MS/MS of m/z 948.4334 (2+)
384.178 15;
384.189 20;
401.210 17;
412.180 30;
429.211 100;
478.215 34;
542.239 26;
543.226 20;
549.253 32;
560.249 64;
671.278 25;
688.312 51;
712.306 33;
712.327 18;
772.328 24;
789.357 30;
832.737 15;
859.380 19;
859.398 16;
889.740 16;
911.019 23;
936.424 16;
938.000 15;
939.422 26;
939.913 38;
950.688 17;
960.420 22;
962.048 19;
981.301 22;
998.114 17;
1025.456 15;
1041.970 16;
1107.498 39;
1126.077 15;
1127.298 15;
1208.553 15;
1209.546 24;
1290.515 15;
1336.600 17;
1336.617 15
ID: AGSNVMQTFTFYASEDK
Probability correct: 0.99
Error: +6.1 ppm; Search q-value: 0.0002; Measured neutral mass: 1894.852 Da
Explained peaks: 478.215 y4, 549.253 y5 +A, 712.306 y6 +Y, 859.380 y7 +F, 960.420 y8 +T, 1107.498 y9 +F, 1208.553 y10 +T, 1336.600 y11 +Q, 429.211 b5, 560.249 b6 +M, 688.312 b7 +Q, 789.357 b8 +T, 936.424 b9 +F, 412.180 b5-NH3, 542.239 b6-H2O, 543.226 b6-NH3, 671.278 b7-NH3, 772.328 b8-NH3, 939.422 p-H2O++, 939.913 p-NH3++

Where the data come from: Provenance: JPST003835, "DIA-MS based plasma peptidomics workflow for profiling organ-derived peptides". The sample analysed here came from Mus musculus. Sample details: material: liver; extract: endogenous peptide extract. Keep in mind that nobody digested this sample with a protease before measuring it. The mass spectrometer used for acquisition was timsTOF HT.